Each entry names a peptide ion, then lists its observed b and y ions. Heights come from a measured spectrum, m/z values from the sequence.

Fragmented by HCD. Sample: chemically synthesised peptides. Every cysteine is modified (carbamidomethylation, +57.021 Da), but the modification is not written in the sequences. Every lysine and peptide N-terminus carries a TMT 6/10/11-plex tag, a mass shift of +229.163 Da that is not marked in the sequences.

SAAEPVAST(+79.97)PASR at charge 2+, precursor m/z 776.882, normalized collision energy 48
* 175.119 -> 48.0 y1
* 262.151 -> 15.0 y2
* 317.202 -> 53.0 b1
* 333.188 -> 3.0 y3
* 388.239 -> 68.0 b2
* 430.241 -> 92.0 y4
* 459.276 -> 66.0 b3
* 588.319 -> 100.0 b4
* 685.372 -> 25.0 b5
* 784.440 -> 18.0 b6
* 855.477 -> 8.0 b7

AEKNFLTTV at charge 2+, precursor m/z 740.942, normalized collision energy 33
* 219.134 -> 8.0 y2
* 301.207 -> 7.0 b1
* 320.182 -> 3.0 y3
* 430.250 -> 9.0 b2
* 451.279 -> 13.0 b4++
* 524.813 -> 52.0 b5++
* 581.355 -> 100.0 b6++
* 631.879 -> 100.0 b7++
* 682.403 -> 46.0 b8++
* 787.508 -> 2.0 b3
* 901.551 -> 3.0 b4
* 1048.619 -> 4.0 b5
* 1051.635 -> 3.0 y7
* 1161.703 -> 5.0 b6
* 1180.677 -> 3.0 y8
* 1262.751 -> 1.0 b7

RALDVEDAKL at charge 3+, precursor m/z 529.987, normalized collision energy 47
* 132.102 -> 2.0 y1
* 193.639 -> 14.0 b1++
* 229.158 -> 9.0 b2++
* 285.700 -> 7.0 b3++
* 343.213 -> 100.0 b4++
* 386.271 -> 9.0 b1
* 392.748 -> 3.0 b5++
* 457.269 -> 6.0 b6++
* 489.360 -> 14.0 y2
* 514.782 -> 22.0 b7++
* 550.301 -> 2.0 b8++
* 560.397 -> 17.0 y3
* 570.393 -> 5.0 b3
* 675.424 -> 8.0 y4
* 685.419 -> 21.0 b4
* 784.488 -> 2.0 b5
* 804.466 -> 4.0 y5
* 903.535 -> 2.0 y6
* 913.530 -> 2.0 b6
* 1028.557 -> 9.0 b7
* 1099.594 -> 2.0 b8